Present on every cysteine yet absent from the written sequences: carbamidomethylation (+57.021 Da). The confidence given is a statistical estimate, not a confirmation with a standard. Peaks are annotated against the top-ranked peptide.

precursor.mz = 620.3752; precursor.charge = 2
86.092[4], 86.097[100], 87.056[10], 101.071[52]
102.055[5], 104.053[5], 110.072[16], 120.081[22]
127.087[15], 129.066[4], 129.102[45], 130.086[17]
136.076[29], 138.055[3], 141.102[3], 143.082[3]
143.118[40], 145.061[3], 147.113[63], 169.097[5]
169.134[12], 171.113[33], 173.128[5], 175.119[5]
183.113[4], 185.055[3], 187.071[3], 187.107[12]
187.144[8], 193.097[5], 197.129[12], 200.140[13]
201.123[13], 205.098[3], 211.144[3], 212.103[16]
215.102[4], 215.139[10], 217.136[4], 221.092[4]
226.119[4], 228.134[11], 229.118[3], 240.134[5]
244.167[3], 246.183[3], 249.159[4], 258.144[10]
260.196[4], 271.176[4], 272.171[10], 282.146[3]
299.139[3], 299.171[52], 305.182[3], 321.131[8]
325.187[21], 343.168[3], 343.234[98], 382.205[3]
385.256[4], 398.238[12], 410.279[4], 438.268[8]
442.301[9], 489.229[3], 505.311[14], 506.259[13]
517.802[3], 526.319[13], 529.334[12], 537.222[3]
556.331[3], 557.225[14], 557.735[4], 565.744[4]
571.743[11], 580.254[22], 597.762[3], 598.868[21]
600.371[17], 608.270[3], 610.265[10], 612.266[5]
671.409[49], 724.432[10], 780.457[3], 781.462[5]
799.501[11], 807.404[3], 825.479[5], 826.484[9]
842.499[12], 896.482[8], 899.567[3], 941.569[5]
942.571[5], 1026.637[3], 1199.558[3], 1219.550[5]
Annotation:
* 86.097 = Imm-L/I
* 343.234 = y3
* 147.113 = y1
* 299.171 = b3
* 101.071 = Imm-Q
* 671.409 = y7
* 129.102 = y1-H2O
* 143.118 = a2
* 171.113 = b2
* 600.371 = y6
* 130.086 = y1-NH3
* 200.140 = internal QV-CO
* 526.319 = y10-H2O++
* 398.238 = b4
* 197.129 = internal VP
* 169.134 = internal VP-CO
* 529.334 = y5
* 187.107 = internal SV
* 228.134 = internal QV
* 258.144 = internal ASV
* 442.301 = y4
* 825.479 = y8-NH3
* 942.571 = y9 isotope
* 240.134 = internal ASV-H2O
* 941.569 = y9
* 169.097 = internal SV-H2O
* 271.176 = a3
* 246.183 = y2
* 282.146 = b3-NH3
* 143.082 = internal AA
Rank 1: GLQVK(carb)AASVPVK
Match probability: 99%
Other possibilities: -
Elemental formula: C55H98N16O16; Monoisotopic mass: 1238.7347 Da; Mass error: +0.9 ppm; Backbone bonds with an ion: 10 of 11; Species: Homo sapiens; Neutral mass: 1238.736 Da; Order taken from the database: G1-L2

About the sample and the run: Sample origin: Homo sapiens. Sample conditions: strain: LoVo. Enzyme used for proteolysis: trypsin. Precursor fragmentation: HCD.